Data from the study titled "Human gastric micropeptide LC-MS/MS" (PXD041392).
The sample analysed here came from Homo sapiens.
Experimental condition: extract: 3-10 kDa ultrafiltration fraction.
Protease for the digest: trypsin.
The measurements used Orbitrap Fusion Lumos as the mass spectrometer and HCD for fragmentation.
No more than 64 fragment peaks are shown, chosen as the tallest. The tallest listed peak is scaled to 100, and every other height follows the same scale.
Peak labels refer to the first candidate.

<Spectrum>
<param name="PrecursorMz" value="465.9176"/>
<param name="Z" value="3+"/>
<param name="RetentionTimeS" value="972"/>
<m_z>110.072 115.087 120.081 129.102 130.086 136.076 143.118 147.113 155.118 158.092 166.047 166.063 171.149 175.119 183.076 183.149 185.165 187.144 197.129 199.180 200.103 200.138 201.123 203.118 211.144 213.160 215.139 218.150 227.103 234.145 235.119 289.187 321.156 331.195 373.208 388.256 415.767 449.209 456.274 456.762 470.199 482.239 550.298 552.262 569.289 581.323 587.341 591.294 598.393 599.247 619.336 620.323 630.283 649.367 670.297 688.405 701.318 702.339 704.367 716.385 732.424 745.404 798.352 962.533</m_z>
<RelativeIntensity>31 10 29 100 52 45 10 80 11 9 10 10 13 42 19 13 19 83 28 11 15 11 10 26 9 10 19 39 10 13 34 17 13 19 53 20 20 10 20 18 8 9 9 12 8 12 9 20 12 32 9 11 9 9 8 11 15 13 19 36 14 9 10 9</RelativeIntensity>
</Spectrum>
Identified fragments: imm H 110.072, y_1-H2O 129.102, y_1-NH3 130.086, imm Y 136.076, y_1 147.113, b_2-NH3 183.076, b_2 200.103, y_2-H2O 200.138, y_2-NH3 201.123, y_2 218.150, y_3 289.187, y_4 388.256, y_10^2 550.298, y_6 598.393, b_7 798.352, y_9 962.533
Plausible peptides:
1) AQPHYSNPLVAAK, probability 99%
Modifications: none; Elemental formula: C63H98N18O18; Precursor error: +0.2 ppm; Share of listed intensity explained: 36%; Source protein: Potassium-transporting ATPase subunit beta (ATP4B, P51164); Residues whose order the peaks leave open: A1-Q2, Y5-N7, P8-L9